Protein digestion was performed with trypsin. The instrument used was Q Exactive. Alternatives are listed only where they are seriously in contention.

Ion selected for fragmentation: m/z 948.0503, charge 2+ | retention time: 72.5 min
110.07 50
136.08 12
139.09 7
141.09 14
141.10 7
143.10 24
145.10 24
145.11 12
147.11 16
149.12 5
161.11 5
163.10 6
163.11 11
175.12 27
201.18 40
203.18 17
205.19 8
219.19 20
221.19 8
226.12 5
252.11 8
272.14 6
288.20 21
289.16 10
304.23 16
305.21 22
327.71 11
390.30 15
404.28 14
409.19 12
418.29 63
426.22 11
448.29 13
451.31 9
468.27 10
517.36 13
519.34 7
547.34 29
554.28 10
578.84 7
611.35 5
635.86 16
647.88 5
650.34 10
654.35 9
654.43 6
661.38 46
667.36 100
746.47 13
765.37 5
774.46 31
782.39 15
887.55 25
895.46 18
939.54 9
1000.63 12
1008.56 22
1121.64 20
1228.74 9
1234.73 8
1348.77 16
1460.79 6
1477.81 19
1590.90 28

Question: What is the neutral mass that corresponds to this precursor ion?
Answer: The neutral mass is 1894.086 Da, from (m/z − 1.00728) × 2.

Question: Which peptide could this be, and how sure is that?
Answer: {"(itraq8)-LENLLLLDLQHNR": "very high, 99%"}

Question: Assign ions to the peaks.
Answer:
- H immonium, 110.07
- y1, 175.12
- internal HN, 252.11
- y2-NH3, 272.14
- y2, 289.16
- a1, 390.30
- y3-NH3, 409.19
- b1, 418.29
- y3, 426.22
- a2, 519.34
- b2, 547.34
- y4, 554.28
- y5-NH3, 650.34
- b3, 661.38
- y5, 667.36
- a4, 746.47
- y6-NH3, 765.37
- b4, 774.46
- y6, 782.39
- b5, 887.55
- y7, 895.46
- parent-NH3²⁺, 939.54
- b6, 1000.63
- y8, 1008.56
- y9, 1121.64
- b8, 1228.74
- y10, 1234.73
- y11, 1348.77
- y12-NH3, 1460.79
- y12, 1477.81

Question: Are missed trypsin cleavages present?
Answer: None.

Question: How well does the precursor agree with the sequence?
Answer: With a calculated m/z of 948.0544, the error comes to -4.4 ppm.